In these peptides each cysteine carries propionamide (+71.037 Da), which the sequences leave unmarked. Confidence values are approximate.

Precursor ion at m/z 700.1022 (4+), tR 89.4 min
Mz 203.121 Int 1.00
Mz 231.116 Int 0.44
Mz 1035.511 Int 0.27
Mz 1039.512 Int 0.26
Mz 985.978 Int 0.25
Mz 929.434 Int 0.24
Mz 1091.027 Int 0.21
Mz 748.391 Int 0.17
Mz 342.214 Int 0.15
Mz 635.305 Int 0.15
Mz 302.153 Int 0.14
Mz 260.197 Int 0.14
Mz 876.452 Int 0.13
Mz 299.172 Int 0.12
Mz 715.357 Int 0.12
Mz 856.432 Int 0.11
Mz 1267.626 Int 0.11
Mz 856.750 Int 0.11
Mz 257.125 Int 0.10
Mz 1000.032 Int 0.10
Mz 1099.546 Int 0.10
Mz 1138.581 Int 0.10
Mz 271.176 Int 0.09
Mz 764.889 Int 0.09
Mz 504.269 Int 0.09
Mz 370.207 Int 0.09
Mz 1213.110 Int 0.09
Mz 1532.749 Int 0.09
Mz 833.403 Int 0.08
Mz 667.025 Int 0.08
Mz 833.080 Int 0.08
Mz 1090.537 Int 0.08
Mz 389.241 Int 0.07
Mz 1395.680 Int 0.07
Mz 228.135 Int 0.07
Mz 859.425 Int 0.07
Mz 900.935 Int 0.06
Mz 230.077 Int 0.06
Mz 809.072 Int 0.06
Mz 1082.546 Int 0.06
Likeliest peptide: VMAAGGLQVLGHMHQEVYQIMDEIK
Confidence in the match: 0.99
Also possible: -
Modified residues: none
Mass error: +1.3 ppm
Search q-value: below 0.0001
Taxon: Bos taurus
Annotation:
y2+ +IK: 260.20
y3+ +E: 389.24
y4+ +D: 504.27
y5+ +M: 635.31
y6+ +I: 748.39
y7+ +Q: 876.45
y8+ +Y: 1039.51
y9+ +V: 1138.58
y10+ +E: 1267.63
y11+ +Q: 1395.68
y12+ +H: 1532.75
y14++ +HM: 900.94
y15++ +G: 929.43
y16++ +L: 985.98
y17++ +V: 1035.51
y18++ +Q: 1099.55
y21++ +GGL: 1213.11
y21+++: 809.07
y23+++ +AA: 856.43
b2+ +VM: 231.12
b3+ +A: 302.15
y7-NH3+: 859.43
y18-H2O++: 1090.54
y18-NH3++: 1091.03
a2+: 203.12
internal QV: 228.14
internal AAGG: 257.13
internal GLQ: 299.17

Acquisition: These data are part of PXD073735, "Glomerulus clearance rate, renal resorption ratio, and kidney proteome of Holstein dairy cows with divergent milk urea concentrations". Organism of origin: Bos taurus. The sample: strain: German Holstein; material: kidney cortex and medulla; medium: total mixed ration, 15% crude protein. Proteins were digested with trypsin. The data come from Q Exactive HF.